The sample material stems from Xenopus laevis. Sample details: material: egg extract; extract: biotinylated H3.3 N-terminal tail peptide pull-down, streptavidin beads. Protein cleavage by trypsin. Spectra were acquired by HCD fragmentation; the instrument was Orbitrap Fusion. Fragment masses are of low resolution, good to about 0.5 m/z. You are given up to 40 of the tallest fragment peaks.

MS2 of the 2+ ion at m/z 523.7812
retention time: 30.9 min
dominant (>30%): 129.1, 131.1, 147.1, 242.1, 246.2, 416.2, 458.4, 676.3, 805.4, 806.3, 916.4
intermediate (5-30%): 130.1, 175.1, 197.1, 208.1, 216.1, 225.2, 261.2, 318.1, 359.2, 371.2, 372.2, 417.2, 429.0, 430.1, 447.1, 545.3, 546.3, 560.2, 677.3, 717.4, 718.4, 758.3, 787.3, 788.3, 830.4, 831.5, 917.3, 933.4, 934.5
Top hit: LQEMEGIVK, 0.99
Modified residues: none; Calculated monoisotopic mass: 1045.5478 Da; Mass error: +0.1 ppm; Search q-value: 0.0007; Observed mass: 1045.548 Da
Identified fragments:
129.1 y1-H2O
147.1 y1
225.2 b2-NH3
242.1 b2
246.2 y2
359.2 y3
371.2 b3
416.2 y4
545.3 y5
546.3 y5 isotope
676.3 y6
677.3 y6 isotope
787.3 y7-H2O
805.4 y7
806.3 y7 isotope
916.4 y8-NH3
917.3 y8-NH3 isotope
933.4 y8
934.5 y8 isotope